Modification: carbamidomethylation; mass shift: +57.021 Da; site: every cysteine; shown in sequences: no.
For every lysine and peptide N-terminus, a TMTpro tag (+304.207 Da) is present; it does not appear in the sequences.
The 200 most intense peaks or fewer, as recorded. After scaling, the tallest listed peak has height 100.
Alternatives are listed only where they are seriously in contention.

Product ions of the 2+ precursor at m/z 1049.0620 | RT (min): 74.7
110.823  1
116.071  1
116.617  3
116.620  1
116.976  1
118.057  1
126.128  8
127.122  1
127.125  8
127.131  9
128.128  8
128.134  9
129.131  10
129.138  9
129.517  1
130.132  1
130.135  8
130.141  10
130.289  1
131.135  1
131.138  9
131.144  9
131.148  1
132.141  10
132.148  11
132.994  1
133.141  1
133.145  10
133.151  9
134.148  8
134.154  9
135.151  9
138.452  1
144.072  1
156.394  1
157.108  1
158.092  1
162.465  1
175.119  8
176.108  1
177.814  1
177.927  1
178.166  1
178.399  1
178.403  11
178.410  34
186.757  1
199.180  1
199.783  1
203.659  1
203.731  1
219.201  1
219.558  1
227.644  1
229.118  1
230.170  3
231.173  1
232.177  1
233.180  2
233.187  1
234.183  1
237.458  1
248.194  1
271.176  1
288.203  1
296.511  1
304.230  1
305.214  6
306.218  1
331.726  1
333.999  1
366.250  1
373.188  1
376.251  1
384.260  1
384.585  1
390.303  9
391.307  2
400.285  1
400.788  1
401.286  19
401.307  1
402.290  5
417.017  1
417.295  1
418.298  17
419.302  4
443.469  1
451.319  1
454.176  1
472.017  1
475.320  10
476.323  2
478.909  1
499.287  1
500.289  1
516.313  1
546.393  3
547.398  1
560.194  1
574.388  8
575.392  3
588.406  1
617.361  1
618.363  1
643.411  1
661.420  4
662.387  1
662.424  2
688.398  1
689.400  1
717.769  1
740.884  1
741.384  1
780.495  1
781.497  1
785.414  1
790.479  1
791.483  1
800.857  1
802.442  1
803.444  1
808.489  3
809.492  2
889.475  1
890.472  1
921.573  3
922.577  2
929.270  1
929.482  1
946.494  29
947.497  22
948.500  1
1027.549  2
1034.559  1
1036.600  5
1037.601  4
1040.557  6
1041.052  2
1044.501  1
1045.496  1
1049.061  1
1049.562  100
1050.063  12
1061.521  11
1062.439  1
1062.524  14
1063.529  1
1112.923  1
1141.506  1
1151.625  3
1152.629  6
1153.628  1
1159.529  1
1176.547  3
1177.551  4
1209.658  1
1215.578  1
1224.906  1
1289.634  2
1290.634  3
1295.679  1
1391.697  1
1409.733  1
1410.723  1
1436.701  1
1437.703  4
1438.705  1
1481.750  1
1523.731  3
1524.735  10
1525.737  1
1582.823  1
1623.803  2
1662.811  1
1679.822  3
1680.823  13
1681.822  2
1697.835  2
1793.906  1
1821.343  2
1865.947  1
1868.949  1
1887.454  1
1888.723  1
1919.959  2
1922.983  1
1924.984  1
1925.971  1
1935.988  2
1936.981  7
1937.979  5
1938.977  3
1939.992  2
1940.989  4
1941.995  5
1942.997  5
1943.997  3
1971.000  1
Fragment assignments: y1 175.12; y2 288.20; y3 401.29; y4 516.31; y5 617.36; y6 688.40; y7 802.44; y8 889.48; y9 946.49; y10 1061.52; y11 1176.55; y12 1289.63; y13 1436.70; y14 1523.73; y16 1679.82; b1 418.30; b2 475.32; b3 574.39; b4 661.42; b5 808.49; b6 921.57; b7 1036.60; b8 1151.63; b10 1295.68; b11 1409.73; y1-H2O 157.11; y1-NH3 158.09; y2-NH3 271.18; y3-NH3 384.26; y4-NH3 499.29; y7-NH3 785.41; y10-NH3 1044.50; y11-NH3 1159.53; b4-H2O 643.41; b5-H2O 790.48; a1 390.30; a3 546.39; a5 780.50; prec-NH3++ 1040.56; prec++ 1049.06; int ID 229.12; whole tag 305.21; reporter 126.13; reporter 127.12; reporter 127.13; reporter 127.13; reporter 128.13; reporter 128.13; reporter 129.13; reporter 129.14; reporter 130.13; reporter 130.14; reporter 130.14; reporter 131.14; reporter 131.14; reporter 131.14; reporter 131.15; reporter 132.14; reporter 132.15; reporter 133.14; reporter 133.15; reporter 133.15; reporter 134.15; reporter 134.15; reporter 135.15; whole tag 13C 306.22; a1 13C 391.31; y3 13C 402.29; b1 13C 419.30; b2 13C 476.32; a3 13C 547.40; b3 13C 575.39; y5 13C 618.36; b4 13C 662.42; a5 13C 781.50; b5-H2O 13C 791.48; y7 13C 803.44; b5 13C 809.49; b6 13C 922.58; y9 13C 947.50; y9 13C2 948.50; b7 13C 1037.60; prec-NH3++ 13C 1041.05; y10-NH3 13C 1045.50; y10 13C 1062.52; y10 13C2 1063.53; y11 13C 1177.55; y12 13C 1290.63
Sequences that fit:
1) IGVSFIDDGSNATDLLR (confident)
Modifications: only the fixed ones | Share of listed intensity explained: 59% | Bonds covered: 16 of 16 | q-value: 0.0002

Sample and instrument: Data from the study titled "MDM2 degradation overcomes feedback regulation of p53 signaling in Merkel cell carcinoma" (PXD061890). The specimen is from Homo sapiens. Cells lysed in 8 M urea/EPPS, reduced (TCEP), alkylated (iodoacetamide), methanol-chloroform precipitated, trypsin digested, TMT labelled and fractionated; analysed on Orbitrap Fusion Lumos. The digest was prepared with trypsin. Fragmentation was carried out by HCD, with Orbitrap Fusion Lumos as the instrument.